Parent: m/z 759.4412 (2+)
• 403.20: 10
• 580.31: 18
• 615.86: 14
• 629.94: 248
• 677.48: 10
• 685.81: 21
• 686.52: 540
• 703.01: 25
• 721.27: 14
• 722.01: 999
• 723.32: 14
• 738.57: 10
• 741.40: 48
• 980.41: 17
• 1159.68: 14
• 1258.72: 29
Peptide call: [TMTpro]-LVAVEIDDVLAG
How sure: 60%
Annotated peaks:
  1159.68 b8
  1258.72 b9
  629.94 b9++

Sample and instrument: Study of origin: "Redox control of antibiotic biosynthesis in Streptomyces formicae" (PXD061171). The biological material was derived from Streptomyces formicae. The study examines how the formicamycin biosynthetic gene cluster in Streptomyces formicae is regulated by its pathway-specific regulators, including the redox-sensitive MarR-family repressor ForJ. Whole-cell proteomics compared wild type with a forJ deletion mutant grown on solid medium, using TMT16plex multiplexing with high-pH reversed-phase fractionation. The sample: material: whole-cell biomass; medium: SFM agar; time: 5 days growth. The digesting enzyme was trypsin. The measurements used Orbitrap Eclipse as the mass spectrometer and CID for fragmentation. Fragment m/z values are accurate only to about 0.5.